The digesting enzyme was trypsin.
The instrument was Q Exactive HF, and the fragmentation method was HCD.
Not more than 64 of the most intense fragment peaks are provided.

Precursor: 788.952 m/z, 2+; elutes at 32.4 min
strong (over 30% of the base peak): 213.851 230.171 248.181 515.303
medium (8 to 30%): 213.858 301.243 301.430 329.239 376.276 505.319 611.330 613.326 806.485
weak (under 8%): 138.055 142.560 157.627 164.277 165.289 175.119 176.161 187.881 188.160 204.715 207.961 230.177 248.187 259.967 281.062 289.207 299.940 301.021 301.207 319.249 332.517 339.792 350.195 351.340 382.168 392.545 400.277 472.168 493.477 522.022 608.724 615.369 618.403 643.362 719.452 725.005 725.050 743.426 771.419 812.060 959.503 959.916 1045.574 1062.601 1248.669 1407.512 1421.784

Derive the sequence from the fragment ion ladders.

The neutral mass of the precursor (m/z 788.952, 2+) is 1575.889 Da.

The y ions, taken from the C-terminus, build up from water plus a proton (19.018):
y1 376.276: +357.258 = K(+229.16)
y2 505.319: +129.043 = E
y3 618.403: +113.084 = L/I
y4 719.452: +101.049 = T
y5 806.485: +87.033 = S
y7 1062.601: +256.116 = possibly Q + Q
y ion 1248.669: +186.068 = a gap that may be W, or A + D, or E + G (this step gives no order)
From the final y ion to the whole peptide (MH+): 328.23 = V with the terminal +229.16

b ions, from the N-terminus, starting at a proton (1.007):
b1 329.239: +328.232 = V with the terminal +229.16
b2 400.277: +71.038 = A
b3 515.303: +115.026 = D
b4 643.362: +128.059 = Q
b5 771.419: +128.057 = Q
b7 959.503: +188.084 = a gap that may be S + T (this step gives no order)
Step from the last b ion to MH+ less water: 599.38 = a gap of unknown composition

The match is [+229.1629]-VADQQSTLEK[+229.1629] (calculated mass 1575.887 Da). The masses do not tell L from I, so that choice is not read from the ladders.

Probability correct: 99%
Peak assignments:
376.28 → y1
505.32 → y2
618.40 → y3
719.45 → y4
806.49 → y5
1062.60 → y7
1248.67 → y9
329.24 → b1
400.28 → b2
515.30 → b3
643.36 → b4
771.42 → b5
959.50 → b7
1045.57 → y7-NH3
301.24 → a1
615.37 → a4
743.43 → a5
230.17 → intact tag